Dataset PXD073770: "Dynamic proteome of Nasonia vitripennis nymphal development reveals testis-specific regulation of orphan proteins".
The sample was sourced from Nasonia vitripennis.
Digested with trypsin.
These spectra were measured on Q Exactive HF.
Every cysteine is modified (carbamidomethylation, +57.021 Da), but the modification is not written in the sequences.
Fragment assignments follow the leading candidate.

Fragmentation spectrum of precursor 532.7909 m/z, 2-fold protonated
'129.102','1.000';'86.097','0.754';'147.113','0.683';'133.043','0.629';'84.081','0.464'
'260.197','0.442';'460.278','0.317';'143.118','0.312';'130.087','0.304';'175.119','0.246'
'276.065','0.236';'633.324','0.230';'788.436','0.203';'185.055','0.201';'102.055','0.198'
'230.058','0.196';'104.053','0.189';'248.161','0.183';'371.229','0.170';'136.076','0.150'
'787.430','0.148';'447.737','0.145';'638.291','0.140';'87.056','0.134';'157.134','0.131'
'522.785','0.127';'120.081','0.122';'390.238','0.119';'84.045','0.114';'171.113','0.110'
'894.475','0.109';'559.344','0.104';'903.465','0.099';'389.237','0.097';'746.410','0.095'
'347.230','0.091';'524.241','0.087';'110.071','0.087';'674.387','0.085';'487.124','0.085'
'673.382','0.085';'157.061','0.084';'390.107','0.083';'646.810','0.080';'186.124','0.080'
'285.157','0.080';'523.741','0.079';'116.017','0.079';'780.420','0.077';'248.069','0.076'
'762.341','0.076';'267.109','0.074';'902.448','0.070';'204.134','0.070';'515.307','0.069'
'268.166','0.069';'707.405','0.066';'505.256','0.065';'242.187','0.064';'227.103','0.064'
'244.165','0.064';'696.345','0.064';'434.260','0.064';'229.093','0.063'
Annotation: 147.11 = y1 +K, 204.13 = y2 +G, 390.24 = y4 +VS, 505.26 = y5 +D, 780.42 = y7 +FK, 894.48 = y8 +N, 447.74 = y8^2+, 171.11 = b2 +AV, 285.16 = b3 +N, 129.10 = y1-H2O, 130.09 = y1-NH3, 186.12 = y2-H2O, 143.12 = a2, 84.08 = imm K-NH3, 87.06 = imm N, 120.08 = imm F
Top candidate: AVNFKDVSGK (prob. 0.99)
Calculated monoisotopic mass: 1063.5662 Da
Bond coverage: 6 of 9
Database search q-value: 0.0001
Measured neutral mass: 1063.567 Da
Order taken from the database: A1-V2, F4-K5, V7-S8
Likely interfering peptide: CDNNVAELK, charge 2, m/z 531.75; its peaks: 260.20 = y2, 276.07 = b2, 389.24 = y3, 390.11 = b3, 460.28 = y4, 559.34 = y5, 787.43 = y7